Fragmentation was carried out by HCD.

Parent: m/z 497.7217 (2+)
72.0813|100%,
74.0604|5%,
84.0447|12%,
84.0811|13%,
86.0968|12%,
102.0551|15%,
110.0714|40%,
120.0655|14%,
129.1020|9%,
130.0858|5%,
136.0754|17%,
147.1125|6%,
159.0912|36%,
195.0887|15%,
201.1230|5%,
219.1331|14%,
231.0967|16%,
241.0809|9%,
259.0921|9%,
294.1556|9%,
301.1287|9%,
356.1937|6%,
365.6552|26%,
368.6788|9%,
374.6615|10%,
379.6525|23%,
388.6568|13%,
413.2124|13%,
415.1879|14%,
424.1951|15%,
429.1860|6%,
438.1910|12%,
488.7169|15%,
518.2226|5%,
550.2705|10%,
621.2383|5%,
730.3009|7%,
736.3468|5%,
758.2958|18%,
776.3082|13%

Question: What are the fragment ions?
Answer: 72.0813 imm V, 74.0604 imm T, 84.0447 imm E-H2O, 102.0551 a1, 110.0714 imm H, 120.0655 y1, 159.0912 imm W, 195.0887 HG internal, 201.1230 y2-H2O, 219.1331 y2, 231.0967 a2, 241.0809 b2-H2O, 259.0921 b2, 294.1556 GHV internal, 356.1937 y3, 368.6788 y6 2+, 379.6525 b6-H2O 2+, 388.6568 b6 2+, 413.2124 y4, 424.1951 y7-H2O 2+, 429.1860 b7-H2O 2+, 438.1910 b7 2+, 488.7169 prec-H2O 2+, 518.2226 WHGH internal, 550.2705 y5, 621.2383 b5-H2O, 736.3468 y6, 758.2958 b6-H2O, 776.3082 b6

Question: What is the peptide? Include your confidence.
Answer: EEWHGHVT
Reliability: 99%